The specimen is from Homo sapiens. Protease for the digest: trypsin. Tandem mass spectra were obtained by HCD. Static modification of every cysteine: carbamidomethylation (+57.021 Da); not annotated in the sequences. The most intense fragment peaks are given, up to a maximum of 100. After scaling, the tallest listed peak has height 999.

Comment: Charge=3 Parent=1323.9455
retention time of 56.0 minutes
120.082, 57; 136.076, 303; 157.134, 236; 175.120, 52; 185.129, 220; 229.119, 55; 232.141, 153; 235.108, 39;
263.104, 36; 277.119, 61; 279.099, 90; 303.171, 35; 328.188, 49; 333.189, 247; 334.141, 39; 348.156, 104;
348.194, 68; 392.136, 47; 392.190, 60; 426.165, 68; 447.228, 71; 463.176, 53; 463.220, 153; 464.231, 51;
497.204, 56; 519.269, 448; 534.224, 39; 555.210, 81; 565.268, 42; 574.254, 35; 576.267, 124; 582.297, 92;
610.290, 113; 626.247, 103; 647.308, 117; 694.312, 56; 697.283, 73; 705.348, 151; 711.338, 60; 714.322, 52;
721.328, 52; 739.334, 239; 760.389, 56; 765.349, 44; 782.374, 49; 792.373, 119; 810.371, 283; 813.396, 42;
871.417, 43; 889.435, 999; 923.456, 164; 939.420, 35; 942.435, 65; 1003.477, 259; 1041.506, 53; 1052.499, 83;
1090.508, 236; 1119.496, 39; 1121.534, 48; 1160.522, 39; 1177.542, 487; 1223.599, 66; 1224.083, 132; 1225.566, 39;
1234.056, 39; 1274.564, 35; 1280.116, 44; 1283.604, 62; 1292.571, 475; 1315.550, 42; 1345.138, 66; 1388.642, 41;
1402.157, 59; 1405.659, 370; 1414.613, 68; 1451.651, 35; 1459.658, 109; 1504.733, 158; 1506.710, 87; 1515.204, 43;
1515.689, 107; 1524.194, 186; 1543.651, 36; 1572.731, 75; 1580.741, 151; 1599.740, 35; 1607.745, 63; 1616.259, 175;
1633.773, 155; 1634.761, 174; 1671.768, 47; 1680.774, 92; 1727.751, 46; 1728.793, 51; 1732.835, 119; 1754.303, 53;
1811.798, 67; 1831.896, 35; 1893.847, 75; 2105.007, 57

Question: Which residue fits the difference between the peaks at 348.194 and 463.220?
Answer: It works out to 115.026, which fits aspartate (D) (residue mass 115.027).

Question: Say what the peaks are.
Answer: 175.12 y1 +R; 232.14 y2 +G; 333.19 y3 +T; 519.27 y4 +W; 705.35 y5 +W; 792.37 y6 +S; 889.44 y7 +P; 1003.48 y8 +N; 1090.51 y9 +S; 1177.54 y10 +S; 1292.57 y11 +D; 1405.66 y12 +L; 1504.73 y13 +V; 1633.77 y14 +E; 1732.84 y15 +V; 1831.90 y16 +V; 2105.01 y19 +SGE; 1121.53 y20++ +H; 1280.12 y23++ +LGF; 1402.16 y25++ +DE; 1459.66 y26++ +D; 1524.19 y27++ +E; 1580.74 y28++ +L; 1616.26 y29++ +A; 1680.77 y30++ +E; 1754.30 y31++ +F; 185.13 b2 +AL; 348.19 b3 +Y; 463.22 b4 +D; 610.29 b5 +F; 739.33 b6 +E; 810.37 b7 +A; 923.46 b8 +L; 1052.50 b9 +E; 1119.50 b20++; 871.42 y7-H2O; 1160.52 y10-NH3; 1274.56 y11-H2O; 1388.64 y12-NH3; 1515.20 y27-H2O++; 1515.69 y27-NH3++; 1607.75 y29-NH3++; 1671.77 y30-H2O++; 721.33 b6-H2O; 157.13 a2; 582.30 a5; 711.34 a6; 782.37 a7; 229.12 int. EV; 235.11 int. DF-CO; 263.10 int. DF; 277.12 int. FE; 279.10 int. YD; 328.19 int. EVV; 348.16 int. FEA; 426.17 int. YDF; 447.23 int. ELGF; 555.21 int. YDFE; 120.08 immonium F; 136.08 immonium Y

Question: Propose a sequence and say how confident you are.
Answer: ALYDFEALEDDELGFHSGEVVEVLDSSNPSWWTGR (99%)

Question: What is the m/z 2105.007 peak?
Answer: The annotation at m/z 2105.007 is y19, which stands for the last 19 residues (SGEVVEVLDSSNPSWWTGR), charge 1+.

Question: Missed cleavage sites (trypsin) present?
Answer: Zero.

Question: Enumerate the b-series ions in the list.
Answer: b2, b3, b4, b5, b6, b7, b8, b9 and b20.

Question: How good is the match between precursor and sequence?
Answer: Theoretical m/z 1323.9412; mass error +3.3 ppm.